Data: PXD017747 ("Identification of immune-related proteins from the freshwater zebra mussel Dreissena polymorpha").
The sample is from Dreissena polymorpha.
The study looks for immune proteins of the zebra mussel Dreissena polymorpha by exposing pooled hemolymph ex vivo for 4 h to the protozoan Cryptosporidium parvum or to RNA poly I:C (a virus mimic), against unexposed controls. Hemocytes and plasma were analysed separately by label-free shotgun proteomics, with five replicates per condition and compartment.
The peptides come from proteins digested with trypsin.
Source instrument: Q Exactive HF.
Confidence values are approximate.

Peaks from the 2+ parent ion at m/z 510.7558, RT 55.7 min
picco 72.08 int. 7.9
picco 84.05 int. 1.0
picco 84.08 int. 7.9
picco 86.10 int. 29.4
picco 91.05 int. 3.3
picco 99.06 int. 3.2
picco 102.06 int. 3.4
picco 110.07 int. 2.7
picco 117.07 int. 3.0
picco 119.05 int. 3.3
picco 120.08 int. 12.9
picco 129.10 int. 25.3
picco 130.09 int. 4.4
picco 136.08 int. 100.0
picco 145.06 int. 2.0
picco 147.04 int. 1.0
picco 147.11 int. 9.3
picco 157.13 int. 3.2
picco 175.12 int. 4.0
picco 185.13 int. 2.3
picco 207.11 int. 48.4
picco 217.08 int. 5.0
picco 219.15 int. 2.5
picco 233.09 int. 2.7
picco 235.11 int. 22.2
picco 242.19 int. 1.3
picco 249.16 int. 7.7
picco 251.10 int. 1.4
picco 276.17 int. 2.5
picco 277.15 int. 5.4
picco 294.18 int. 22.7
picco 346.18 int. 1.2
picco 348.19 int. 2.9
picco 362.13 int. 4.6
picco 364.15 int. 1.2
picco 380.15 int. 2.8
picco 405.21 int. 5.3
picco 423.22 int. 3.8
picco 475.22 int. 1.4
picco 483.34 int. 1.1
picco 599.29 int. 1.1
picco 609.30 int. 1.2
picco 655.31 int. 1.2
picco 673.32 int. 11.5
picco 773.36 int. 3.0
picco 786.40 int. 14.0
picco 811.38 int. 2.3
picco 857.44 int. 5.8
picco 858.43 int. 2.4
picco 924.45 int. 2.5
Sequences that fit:
1. YALYSEFK, 0.99
Chemical formula: C50H69N9O14; Precursor mass error: +0.6 ppm; Explained intensity: 86%; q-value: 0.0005; Precursor neutral mass: 1019.497 Da; Stretches of unproven order: Y4-S5
Peak annotations: 84.05 imm E-H2O, 84.08 imm K-NH3, 86.10 imm L/I, 102.06 imm E, 120.08 imm F, 129.10 y1-H2O, 130.09 y1-NH3, 136.08 imm Y, 147.11 y1, 157.13 int. AL-CO, 185.13 int. AL, 207.11 a2, 217.08 int. SE, 233.09 int. YS-H2O, 235.11 b2, 251.10 int. YS, 276.17 y2-H2O, 277.15 y2-NH3, 294.18 y2, 348.19 b3, 362.13 int. YSE-H2O, 380.15 int. YSE, 405.21 y3-H2O, 423.22 y3, 655.31 y5-H2O, 673.32 y5, 786.40 y6, 857.44 y7